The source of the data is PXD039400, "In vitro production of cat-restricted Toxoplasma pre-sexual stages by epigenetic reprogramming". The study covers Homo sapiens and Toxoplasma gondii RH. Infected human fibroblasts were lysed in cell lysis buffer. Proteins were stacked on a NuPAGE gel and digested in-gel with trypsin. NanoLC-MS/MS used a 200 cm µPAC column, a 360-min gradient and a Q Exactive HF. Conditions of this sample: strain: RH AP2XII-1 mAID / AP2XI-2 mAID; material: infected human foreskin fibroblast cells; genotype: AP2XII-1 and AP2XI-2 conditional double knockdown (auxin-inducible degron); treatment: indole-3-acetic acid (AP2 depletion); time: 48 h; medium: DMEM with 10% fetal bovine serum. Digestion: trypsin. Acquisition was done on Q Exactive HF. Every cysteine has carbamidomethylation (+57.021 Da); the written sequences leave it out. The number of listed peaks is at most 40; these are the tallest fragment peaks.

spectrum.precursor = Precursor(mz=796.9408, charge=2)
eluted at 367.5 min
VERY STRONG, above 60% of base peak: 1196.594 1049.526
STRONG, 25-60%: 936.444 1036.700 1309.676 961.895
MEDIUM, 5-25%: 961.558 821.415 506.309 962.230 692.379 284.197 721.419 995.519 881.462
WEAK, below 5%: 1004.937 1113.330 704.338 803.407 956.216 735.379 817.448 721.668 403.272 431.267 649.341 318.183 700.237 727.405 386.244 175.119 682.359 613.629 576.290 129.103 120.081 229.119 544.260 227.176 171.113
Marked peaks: y1+ (175.119); y4+ (506.309); y6+ (692.379); y7+ (821.415); y8+ (936.444); y9+ (1049.526); y10+ (1196.594); y11+ (1309.676); b2+ (171.113); b3+ (284.197); y7-H2O+ (803.407); int LL (227.176); int ID (229.119); imm. F (120.081)
Candidate peptides:
1. GLLLFIDEADAFLR - confident, 99%
Theoretical neutral mass: 1591.8610 Da
Intensity explained: 65%
Bond coverage: 9 of 13
From protein: ATPase, AAA family domain-containing protein (BN1205_062690, B6KM09)
Protein's organism: Toxoplasma gondii
Observed mass: 1591.867 Da